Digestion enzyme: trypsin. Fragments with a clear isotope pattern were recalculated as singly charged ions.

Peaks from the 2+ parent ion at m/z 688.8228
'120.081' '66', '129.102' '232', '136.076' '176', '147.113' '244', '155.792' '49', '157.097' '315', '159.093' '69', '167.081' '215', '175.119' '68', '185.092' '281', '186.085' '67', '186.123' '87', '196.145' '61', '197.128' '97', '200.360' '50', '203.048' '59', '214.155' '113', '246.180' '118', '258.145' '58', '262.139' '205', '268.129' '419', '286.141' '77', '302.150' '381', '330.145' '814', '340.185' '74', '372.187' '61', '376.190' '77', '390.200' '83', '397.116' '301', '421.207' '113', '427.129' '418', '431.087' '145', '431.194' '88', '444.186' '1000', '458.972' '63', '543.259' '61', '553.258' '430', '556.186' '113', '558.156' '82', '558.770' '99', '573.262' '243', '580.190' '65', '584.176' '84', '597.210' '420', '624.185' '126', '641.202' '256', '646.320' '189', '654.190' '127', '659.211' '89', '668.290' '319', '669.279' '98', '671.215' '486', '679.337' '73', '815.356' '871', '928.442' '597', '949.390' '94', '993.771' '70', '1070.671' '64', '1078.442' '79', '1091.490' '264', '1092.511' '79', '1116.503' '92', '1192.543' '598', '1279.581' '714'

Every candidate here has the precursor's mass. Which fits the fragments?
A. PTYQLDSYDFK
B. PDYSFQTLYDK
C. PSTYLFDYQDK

C, peptide PSTYLFDYQDK. Ion types: b and y; matched: 2 for A, 3 for B and 12 for C.

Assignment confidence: secure
Fragment ions:
y1 147.113
y2 262.139
y3 390.200
y4 553.258
y5 668.290
y6 815.356
y7 928.442
y8 1091.490
y9 1192.543
y10 1279.581
b2 185.092
b3 286.141
y1-H2O 129.102
y3-H2O 372.187
b2-H2O 167.081
b3-H2O 268.129
b4-H2O 431.194
a2 157.097
a3 258.145
imm. F 120.081
imm. Y 136.076